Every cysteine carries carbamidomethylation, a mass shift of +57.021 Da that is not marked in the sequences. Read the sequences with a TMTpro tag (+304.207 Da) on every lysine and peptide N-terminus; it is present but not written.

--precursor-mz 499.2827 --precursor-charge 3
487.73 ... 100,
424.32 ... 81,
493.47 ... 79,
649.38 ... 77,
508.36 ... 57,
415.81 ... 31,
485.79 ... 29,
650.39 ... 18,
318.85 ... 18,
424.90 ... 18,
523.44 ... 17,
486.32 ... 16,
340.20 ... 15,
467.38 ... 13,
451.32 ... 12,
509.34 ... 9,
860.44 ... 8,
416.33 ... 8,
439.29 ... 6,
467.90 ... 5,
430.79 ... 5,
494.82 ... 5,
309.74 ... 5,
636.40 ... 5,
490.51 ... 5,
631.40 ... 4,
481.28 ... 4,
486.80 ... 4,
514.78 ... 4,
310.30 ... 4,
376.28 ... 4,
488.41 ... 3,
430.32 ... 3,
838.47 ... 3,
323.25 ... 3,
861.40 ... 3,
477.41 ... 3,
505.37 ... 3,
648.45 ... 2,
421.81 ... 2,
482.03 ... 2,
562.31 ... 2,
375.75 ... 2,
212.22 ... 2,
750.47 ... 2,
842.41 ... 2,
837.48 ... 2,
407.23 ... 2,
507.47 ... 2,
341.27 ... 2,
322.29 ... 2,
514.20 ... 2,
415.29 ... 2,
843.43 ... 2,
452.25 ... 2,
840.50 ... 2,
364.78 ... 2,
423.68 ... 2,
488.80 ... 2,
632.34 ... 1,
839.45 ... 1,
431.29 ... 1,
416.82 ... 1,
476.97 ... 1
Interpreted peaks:
y1: 451.32
y2: 508.36
y3: 636.40
y3²⁺: 318.85
y4: 750.47
y4²⁺: 375.75
y5²⁺: 424.32
y6²⁺: 467.90
b1: 376.28
b2: 505.37
b3: 562.31
b4: 649.38
b6: 860.44
b6²⁺: 430.79
b7²⁺: 494.82
b8²⁺: 523.44
b6-H2O: 842.41
b7-H2O²⁺: 485.79
precursor-H2O³⁺: 493.47
y1 isotope: 452.25
y2 isotope: 509.34
b4 isotope: 650.39
b6 isotope: 861.40
Proposed sequence: AEGSPNQGK
ID confidence: 0.99
Mods: only the fixed ones
Chemical formula: C51[13C]14H108N14[15N]4O21
Calculated mass: 1494.8288 Da
Precursor mass error: -1.7 ppm
Matched intensity: 60%
Protein match: Ribosome-binding protein 1 (RRBP1, Q9P2E9)
Location: 580-588
Species: Homo sapiens
Observed mass: 1494.826 Da

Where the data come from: Species sampled: Homo sapiens. Cleaved with trypsin. The instrument in this experiment was Orbitrap Fusion Lumos; ions were fragmented by CID. Fragment tolerance: 0.5 m/z.